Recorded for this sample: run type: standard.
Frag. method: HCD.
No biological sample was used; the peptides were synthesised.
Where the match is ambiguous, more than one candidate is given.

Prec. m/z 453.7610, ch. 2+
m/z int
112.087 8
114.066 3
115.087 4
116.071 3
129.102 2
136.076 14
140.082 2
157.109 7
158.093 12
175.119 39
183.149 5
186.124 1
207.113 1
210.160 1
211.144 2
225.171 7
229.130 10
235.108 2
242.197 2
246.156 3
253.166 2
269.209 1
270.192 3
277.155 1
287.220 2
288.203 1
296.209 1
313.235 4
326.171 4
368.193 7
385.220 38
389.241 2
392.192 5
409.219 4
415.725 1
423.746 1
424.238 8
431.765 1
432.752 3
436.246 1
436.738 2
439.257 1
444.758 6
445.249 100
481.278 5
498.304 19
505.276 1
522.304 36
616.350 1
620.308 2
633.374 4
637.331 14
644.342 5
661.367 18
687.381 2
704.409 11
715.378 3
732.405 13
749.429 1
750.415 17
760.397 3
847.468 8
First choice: RLDIYAR
Estimated confidence: almost certain, 99%
Chemical formula: C40H67N13O11; Precursor error: -0.9 ppm; Explained intensity: 84%; Precursor neutral mass: 905.507 Da; Order taken from the database: none
Explained peaks:
mz,ion
112.087,imm. R-17
136.076,imm. Y
157.109,y1-18
158.093,y1-17
175.119,y1
207.113,internal-YA-28
229.130,y2-17
235.108,internal-YA
242.197,a2
246.156,y2
253.166,b2-17
270.192,b2
277.155,internal-IY
368.193,b3-17
385.220,b3
392.192,y3-17
409.219,y3
444.758,precursor-18^2+
445.249,precursor-17^2+
481.278,b4-17
498.304,b4
505.276,y4-17
522.304,y4
620.308,y5-17
633.374,a5
637.331,y5
644.342,b5-17
661.367,b5
704.409,a6
715.378,b6-17
732.405,b6
750.415,y6